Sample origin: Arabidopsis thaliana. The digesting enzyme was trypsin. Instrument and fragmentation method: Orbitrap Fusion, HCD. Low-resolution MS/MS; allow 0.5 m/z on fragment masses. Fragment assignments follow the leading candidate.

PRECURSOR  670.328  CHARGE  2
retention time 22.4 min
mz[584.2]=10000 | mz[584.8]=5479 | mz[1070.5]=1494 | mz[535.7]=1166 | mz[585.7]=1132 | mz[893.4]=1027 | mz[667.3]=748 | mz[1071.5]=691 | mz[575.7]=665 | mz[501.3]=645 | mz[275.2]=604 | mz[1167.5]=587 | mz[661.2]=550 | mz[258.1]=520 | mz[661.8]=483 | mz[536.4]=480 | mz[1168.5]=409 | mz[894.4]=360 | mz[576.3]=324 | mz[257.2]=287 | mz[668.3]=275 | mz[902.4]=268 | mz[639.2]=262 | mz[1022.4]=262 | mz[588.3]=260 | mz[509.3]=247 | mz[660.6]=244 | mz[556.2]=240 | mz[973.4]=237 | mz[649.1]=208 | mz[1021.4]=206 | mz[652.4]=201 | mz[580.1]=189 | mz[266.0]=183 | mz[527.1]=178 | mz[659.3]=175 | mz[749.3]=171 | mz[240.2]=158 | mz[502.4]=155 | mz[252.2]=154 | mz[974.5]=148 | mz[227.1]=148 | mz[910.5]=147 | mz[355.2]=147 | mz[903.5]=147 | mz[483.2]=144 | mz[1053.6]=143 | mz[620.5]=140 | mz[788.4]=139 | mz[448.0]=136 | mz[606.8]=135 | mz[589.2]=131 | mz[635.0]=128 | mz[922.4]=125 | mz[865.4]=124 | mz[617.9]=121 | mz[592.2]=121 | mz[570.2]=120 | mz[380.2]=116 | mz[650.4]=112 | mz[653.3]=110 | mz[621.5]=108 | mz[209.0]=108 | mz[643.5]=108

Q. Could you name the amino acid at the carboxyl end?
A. The residue is lysine (K).

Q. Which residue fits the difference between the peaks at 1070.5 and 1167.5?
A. The residue mass of proline (P) is 97.1, which matches the gap of 97.0.

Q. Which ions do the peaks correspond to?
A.
257.2 y2-H2O
258.1 y2-NH3
275.2 y2
501.3 y4
502.4 y4 isotope
535.7 y10++
584.2 y11++
588.3 y5
589.2 y5 isotope
661.2 precursor-H2O++
902.4 y8
903.5 y8 isotope
973.4 y9
974.5 y9 isotope
1070.5 y10
1071.5 y10 isotope
1167.5 y11
1168.5 y11 isotope

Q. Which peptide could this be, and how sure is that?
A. ATPPANEASPEQK
Confidence: 99%
Other contenders: none in contention

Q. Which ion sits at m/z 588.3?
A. At m/z 588.3 the ion is y5, which denotes the last 5 residues (SPEQK), charge 1+.

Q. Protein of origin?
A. Protochlorophyllide reductase C, chloroplastic (PORC, O48741), residues 72 to 84 (not unique: other genes encoding it, 1).